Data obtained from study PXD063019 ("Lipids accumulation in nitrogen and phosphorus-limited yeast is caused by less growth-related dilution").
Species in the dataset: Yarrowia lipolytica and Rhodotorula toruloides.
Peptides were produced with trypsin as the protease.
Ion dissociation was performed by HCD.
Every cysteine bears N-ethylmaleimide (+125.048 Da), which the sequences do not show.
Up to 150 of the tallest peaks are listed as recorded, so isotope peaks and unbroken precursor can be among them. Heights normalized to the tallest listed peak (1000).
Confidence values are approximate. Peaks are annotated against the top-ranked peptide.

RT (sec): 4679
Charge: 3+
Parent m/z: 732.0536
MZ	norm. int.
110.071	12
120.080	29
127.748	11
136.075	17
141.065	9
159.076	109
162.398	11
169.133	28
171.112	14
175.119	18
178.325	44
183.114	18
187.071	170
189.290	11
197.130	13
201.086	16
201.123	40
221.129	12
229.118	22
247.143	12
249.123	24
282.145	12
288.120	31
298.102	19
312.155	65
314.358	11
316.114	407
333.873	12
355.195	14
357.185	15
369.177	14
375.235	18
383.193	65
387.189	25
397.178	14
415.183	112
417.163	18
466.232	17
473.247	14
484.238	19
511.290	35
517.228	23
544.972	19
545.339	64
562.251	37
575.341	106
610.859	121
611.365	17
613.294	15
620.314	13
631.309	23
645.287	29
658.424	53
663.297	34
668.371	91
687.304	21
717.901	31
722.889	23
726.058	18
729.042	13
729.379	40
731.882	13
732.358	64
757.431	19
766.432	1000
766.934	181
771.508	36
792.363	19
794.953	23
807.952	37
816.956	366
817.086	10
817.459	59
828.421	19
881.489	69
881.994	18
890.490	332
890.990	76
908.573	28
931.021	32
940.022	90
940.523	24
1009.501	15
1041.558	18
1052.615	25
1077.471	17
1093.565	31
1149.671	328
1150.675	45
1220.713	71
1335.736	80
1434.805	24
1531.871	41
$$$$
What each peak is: 175.119 = y1; 375.235 = y3; 545.339 = y5; 658.424 = y6; 771.508 = y7; 908.573 = y8; 1052.615 = y10; 1149.671 = y11; 575.341 = y11++; 1220.713 = y12; 610.859 = y12++; 1335.736 = y13; 668.371 = y13++; 1434.805 = y14; 717.901 = y14++; 766.432 = y15++; 816.956 = y16++; 890.490 = y17++; 940.022 = y18++; 187.071 = b2; 316.114 = b3; 415.183 = b4; 562.251 = b5; 663.297 = b6; 757.431 = y15-H2O++; 807.952 = y16-H2O++; 881.489 = y17-H2O++; 931.021 = y18-H2O++; 298.102 = b3-H2O; 645.287 = b6-H2O; 159.076 = a2; 288.120 = a3; 387.189 = a4; 726.058 = precursor-H2O+++; 169.133 = PV-CO internal; 171.112 = IG internal; 183.114 = VT-H2O internal; 197.130 = PV internal; 201.086 = AE internal; 201.123 = VT internal; 221.129 = FT-CO internal; 229.118 = EV internal; 247.143 = VF internal; 249.123 = FT internal; 312.155 = PVD internal; 383.193 = PVDA internal; 110.071 = immonium H; 120.080 = immonium F; 611.365 = y12++ iso1; 766.934 = y15++ iso1; 817.459 = y16++ iso1; 881.994 = y17-H2O++ iso1; 890.990 = y17++ iso1; 940.523 = y18++ iso1; 1150.675 = y11 iso1
Possible identities:
1) DAEVFTPVDAPSGHIIGLVTR - 99%
Mods: none | Elemental formula: C98H156N26O31 | Monoisotopic mass: 2193.1430 Da | Share of listed intensity explained: 86% | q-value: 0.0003 | Neutral mass: 2193.139 Da